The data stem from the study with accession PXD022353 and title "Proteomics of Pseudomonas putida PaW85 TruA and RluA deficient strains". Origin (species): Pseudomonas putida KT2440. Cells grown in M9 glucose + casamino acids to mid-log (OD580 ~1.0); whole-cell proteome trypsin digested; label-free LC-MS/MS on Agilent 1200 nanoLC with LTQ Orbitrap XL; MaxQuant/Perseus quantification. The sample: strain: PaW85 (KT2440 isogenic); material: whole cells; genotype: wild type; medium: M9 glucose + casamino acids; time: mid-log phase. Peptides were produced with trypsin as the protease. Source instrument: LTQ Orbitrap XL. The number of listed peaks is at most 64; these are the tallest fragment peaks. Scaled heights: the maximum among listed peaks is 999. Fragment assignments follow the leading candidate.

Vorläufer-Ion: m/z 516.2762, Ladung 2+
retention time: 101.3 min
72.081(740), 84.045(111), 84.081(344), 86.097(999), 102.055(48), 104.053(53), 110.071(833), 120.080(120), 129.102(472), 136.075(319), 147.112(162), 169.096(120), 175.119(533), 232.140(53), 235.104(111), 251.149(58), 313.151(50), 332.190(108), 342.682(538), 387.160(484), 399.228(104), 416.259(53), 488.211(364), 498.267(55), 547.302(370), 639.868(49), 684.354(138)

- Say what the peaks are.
    175.119 y1
  232.140 y2
  416.259 y4
  547.302 y5
  684.354 y6
  342.682 y6++
  399.228 y7++
  235.104 b2
  251.149 LH internal
  86.097 immonium L/I
  104.053 immonium M
  110.071 immonium H
  136.075 immonium Y

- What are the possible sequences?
  YALHMLAGR
Estimated probability: 99%
Next best: none

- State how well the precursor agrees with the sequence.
  The expected m/z is 516.2764, making the error -0.4 ppm.

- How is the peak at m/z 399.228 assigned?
  The annotation at m/z 399.228 is y7++, which stands for the last 7 residues (LHMLAGR), charge 2+.

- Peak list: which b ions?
  b2.